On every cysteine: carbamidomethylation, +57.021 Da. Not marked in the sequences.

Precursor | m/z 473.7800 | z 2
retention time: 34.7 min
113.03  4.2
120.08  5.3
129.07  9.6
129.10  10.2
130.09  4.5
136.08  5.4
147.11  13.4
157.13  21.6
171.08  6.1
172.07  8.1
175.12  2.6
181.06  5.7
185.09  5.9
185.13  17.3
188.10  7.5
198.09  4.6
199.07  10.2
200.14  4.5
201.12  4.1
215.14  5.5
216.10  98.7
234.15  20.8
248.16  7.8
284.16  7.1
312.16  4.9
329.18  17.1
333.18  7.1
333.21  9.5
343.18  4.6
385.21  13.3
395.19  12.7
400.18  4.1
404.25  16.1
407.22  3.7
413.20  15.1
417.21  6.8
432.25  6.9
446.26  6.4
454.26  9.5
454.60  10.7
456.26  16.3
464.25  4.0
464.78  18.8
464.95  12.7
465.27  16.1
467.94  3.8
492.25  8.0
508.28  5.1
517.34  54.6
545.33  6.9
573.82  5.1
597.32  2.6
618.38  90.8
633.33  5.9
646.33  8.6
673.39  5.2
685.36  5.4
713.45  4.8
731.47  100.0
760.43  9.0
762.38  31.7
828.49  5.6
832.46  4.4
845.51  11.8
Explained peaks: {"y1-H2O": 129.10, "y1-NH3": 130.09, "y1": 147.11, "internal LA-CO": 157.13, "internal LA": 185.13, "a2": 188.10, "b2-H2O": 198.09, "b2-NH3": 199.07, "internal LT": 215.14, "b2": 216.10, "y2": 234.15, "b3-NH3": 312.16, "b3": 329.18, "y3": 333.21, "y4": 404.25, "b4-NH3": 413.20, "p-H2O^2": 464.78, "p-NH3^2": 465.27, "y5": 517.34, "b6-NH3": 597.32, "y6": 618.38, "y7": 731.47, "y8-NH3": 828.49, "y8": 845.51}
Interpretation: TNLTLAVSK
How sure: 0.99
Monoisotopic mass: 945.5495 Da
Matched intensity: 66%
Bond coverage: 8 of 8
Protein: Conserved oligomeric Golgi complex subunit 5 (COG5, Q9UP83)
Location: 532-540
Protein's organism: Homo sapiens
Neutral mass: 945.545 Da
Order not fixed by the main ion series: none

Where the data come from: The sample was prepared from Homo sapiens. Fragmentation method: HCD.